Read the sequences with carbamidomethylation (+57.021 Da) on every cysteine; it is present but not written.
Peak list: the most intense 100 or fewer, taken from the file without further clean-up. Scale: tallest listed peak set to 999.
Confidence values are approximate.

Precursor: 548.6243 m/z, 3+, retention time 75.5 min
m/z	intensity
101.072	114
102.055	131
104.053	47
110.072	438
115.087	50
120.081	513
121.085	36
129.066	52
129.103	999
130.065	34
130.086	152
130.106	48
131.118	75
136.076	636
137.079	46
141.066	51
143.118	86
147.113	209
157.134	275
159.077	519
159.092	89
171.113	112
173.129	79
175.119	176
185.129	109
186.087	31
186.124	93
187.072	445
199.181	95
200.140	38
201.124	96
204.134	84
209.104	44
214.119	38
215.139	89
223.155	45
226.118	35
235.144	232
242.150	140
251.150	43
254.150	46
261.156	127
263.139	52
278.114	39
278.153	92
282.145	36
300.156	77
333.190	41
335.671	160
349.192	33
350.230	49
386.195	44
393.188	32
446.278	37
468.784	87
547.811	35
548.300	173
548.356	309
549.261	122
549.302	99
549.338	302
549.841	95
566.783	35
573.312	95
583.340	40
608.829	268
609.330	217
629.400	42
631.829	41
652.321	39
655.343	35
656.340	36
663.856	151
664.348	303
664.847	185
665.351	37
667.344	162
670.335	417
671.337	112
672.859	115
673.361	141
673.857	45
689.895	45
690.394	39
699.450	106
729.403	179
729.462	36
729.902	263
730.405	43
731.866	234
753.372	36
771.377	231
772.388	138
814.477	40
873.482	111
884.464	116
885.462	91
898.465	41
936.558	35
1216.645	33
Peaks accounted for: {"147.113": "y1", "278.153": "y2", "349.192": "y3", "670.335": "y6", "335.671": "y6(2+)", "771.377": "y7", "386.195": "y7(2+)", "884.464": "y8", "1216.645": "y11", "608.829": "y11(2+)", "672.859": "y12(2+)", "729.403": "y13(2+)", "187.072": "b2", "300.156": "b3", "873.482": "b8", "129.103": "y1-H2O", "130.086": "y1-NH3", "652.321": "y6-H2O", "753.372": "y7-H2O", "663.856": "y12-H2O(2+)", "664.348": "y12-NH3(2+)", "282.145": "b3-H2O", "159.077": "a2", "157.134": "int(AL-CO)", "185.129": "int(AL)", "186.087": "int(QG)", "209.104": "int(HA)", "215.139": "int(IT)", "242.150": "int(LQ)", "333.190": "int(GFK)", "393.188": "int(PSHA)", "446.278": "int(GFKI)", "101.072": "imm Q", "104.053": "imm M", "110.072": "imm H", "120.081": "imm F", "121.085": "imm F iso1", "130.106": "y1-H2O iso1", "609.330": "y11(2+) iso1", "664.847": "y12-NH3(2+) iso1", "665.351": "y12-NH3(2+) iso2", "671.337": "y6 iso1", "673.361": "y12(2+) iso1", "673.857": "y12(2+) iso2", "729.902": "y13(2+) iso1", "730.405": "y13(2+) iso2", "885.462": "y8 iso1"}
Putative peptide: DALQGFKITPSHAMK (high)
Mods: none | Molecular formula: C73H118N20O21S | Precursor error: +0.6 ppm | Taxon: Homo sapiens

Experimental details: The sample was obtained from Homo sapiens. Conditions of this sample: strain: K562; material: nuclear fraction; extract: total protein; method: nanoLC-MS/MS Q Exactive Plus, data-dependent. Proteins were digested with trypsin. Ion dissociation was performed by HCD.